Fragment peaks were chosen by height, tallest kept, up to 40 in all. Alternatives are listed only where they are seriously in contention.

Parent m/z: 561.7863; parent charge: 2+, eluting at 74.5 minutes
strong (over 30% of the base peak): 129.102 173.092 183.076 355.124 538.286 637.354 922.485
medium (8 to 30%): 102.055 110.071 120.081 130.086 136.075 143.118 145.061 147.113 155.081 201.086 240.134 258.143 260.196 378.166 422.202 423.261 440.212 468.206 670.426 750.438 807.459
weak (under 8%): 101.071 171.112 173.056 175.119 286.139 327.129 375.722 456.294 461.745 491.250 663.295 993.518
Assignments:
y1 +K: 147.113
y2 +L: 260.196
y3 +Y: 423.261
y4 +D: 538.286
y5 +V: 637.354
y6 +I: 750.438
y6^2: 375.722
y7 +G: 807.459
y8 +D: 922.485
y8^2: 461.745
y9 +A: 993.518
b2 +EA: 201.086
y1-H2O: 129.102
y1-NH3: 130.086
b2-H2O: 183.076
b4-H2O: 355.124
b5-H2O: 468.206
a1: 102.055
a2: 173.092
int(GI-CO): 143.118
int(DG-CO): 145.061
int(GI): 171.112
int(DG): 173.056
int(DGI): 286.139
int(VDY): 378.166
int(IVDY): 491.250
imm. Y: 136.075
Call: EADGIVDYLK, 0.99
PTMs: none
Formula: C50H79N11O18
Precursor mass error: -2.1 ppm
Share of listed intensity explained: 80%
Residues the ladder does not order: none

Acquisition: The sample: material: tempeh; extract: SDS lysate, S-Trap tryptic peptides. Digestion: trypsin. Tandem mass spectra were obtained on Orbitrap Exploris 480 by means of HCD fragmentation.